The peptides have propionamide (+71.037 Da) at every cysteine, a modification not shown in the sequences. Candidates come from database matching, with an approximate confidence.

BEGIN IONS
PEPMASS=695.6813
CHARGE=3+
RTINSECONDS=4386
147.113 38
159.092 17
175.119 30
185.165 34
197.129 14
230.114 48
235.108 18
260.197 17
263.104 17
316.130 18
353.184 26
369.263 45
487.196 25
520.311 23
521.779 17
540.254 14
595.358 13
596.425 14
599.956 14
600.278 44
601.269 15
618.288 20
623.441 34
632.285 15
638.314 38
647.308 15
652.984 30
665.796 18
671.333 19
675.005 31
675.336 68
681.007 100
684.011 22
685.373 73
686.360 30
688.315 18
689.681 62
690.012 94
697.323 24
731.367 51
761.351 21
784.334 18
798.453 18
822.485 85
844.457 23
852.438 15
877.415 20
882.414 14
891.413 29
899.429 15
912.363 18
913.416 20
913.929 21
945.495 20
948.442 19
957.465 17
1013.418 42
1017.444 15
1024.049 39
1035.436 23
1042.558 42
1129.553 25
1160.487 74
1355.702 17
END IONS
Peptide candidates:
* VIRPLDQPSSFDATPYIK, carrying a calcium ion in place of two protons (+37.947 Da) at an undetermined site: 40%
Neutral mass: 2084.022 Da
What each peak is: 147.113 y1; 260.197 y2; 520.311 y4; 632.285 y11++; 369.263 b3; 822.485 b7; 697.323 b12++; 913.416 b16++; 688.315 b12-H2O++; 185.165 a2; 689.681 precursor-H2O+++; 690.012 precursor-NH3+++; 638.314 internal-PLDQPS

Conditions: Biological source: Homo sapiens. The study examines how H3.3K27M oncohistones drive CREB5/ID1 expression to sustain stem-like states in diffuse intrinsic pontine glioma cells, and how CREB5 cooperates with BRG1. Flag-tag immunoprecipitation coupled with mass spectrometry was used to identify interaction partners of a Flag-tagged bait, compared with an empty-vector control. Recorded for this sample: material: anti-Flag immunoprecipitate from whole-cell lysate; extract: Flag affinity pull-down, SDS-PAGE gel bands. Protease used: trypsin. Fragmentation was carried out by HCD, with Q Exactive HF as the instrument.